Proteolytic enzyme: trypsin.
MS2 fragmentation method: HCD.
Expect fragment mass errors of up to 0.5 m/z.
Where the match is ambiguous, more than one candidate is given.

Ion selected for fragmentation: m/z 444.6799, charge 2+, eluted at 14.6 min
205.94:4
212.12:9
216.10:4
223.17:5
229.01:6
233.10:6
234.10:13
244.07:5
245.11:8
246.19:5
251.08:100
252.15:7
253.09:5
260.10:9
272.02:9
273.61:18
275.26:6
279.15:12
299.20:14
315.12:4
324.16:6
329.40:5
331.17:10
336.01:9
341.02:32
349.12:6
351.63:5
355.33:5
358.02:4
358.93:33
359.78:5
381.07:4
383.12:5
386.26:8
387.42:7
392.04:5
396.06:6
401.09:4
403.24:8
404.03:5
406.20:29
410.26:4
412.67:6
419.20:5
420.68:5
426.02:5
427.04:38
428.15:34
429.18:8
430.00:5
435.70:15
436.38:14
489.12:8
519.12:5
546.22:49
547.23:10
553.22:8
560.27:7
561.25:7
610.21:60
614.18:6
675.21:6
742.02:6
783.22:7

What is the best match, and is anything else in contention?
#1 DYGM(+15.99)GSSR [very strong]

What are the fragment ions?
349.12 is y(3) +SSR | 406.20 is y(4) +G | 553.22 is y(5) +M(+15.99) | 610.21 is y(6) +G | 279.15 is b(2) +DY | 336.01 is b(3) +G | 245.11 is y(2)-NH3 | 331.17 is y(3)-H2O | 251.08 is a(2) | 435.70 is parent-H2O²⁺